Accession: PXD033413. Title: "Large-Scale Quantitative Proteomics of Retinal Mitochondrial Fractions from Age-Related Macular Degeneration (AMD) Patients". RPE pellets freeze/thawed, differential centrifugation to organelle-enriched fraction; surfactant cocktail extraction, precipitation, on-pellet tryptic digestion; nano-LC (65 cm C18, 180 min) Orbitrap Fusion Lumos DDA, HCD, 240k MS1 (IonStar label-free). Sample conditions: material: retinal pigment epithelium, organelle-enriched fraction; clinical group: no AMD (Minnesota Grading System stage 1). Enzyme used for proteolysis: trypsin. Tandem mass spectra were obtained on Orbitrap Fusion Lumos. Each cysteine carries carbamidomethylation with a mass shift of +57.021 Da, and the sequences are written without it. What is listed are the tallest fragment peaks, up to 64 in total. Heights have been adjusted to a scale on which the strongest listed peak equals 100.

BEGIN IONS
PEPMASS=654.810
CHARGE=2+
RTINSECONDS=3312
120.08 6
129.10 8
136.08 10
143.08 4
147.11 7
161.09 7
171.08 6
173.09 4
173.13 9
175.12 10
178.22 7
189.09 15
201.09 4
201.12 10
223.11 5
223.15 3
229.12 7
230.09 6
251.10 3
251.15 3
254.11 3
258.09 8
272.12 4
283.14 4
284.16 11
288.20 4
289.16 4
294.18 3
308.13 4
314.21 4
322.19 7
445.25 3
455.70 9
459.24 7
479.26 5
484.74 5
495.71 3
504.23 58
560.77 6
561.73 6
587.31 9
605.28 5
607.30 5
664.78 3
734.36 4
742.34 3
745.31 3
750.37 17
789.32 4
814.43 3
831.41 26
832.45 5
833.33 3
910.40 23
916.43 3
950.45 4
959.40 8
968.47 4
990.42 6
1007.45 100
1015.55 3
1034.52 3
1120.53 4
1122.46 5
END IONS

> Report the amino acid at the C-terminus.
Arginine [R].

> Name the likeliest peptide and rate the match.
1. TSLPCYQHFR (very high, 99%)

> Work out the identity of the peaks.
| m/z | ion |
|---|---|
| 1007.45 | y7 |
| 504.23 | y7(2+) |
| 910.40 | y6 |
| 750.37 | y5 |
| 189.09 | b2 |
| 284.16 | b3-18 |
| 201.12 | internal SL |
| 136.08 | immonium Y |
| 175.12 | y1 |
| 173.13 | internal SL-28 |
| 455.70 | y6(2+) |
| 587.31 | y4 |
| 258.09 | internal PC |
| 161.09 | a2 |
| 322.19 | y2 |
| 459.24 | y3 |
| 171.08 | b2-18 |
| 230.09 | internal PC-28 |
| 120.08 | immonium F |
| 990.42 | y7-17 |
| 560.77 | y8(2+) |
| 1120.53 | y8 |
| 495.71 | y7-17(2+) |

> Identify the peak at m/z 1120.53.
The ion y8 accounts for m/z 1120.53: the last 8 residues (LPCYQHFR), charge 1+.

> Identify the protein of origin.
Membrane frizzled-related protein (MFRP, Q9BY79), residues 508 to 517.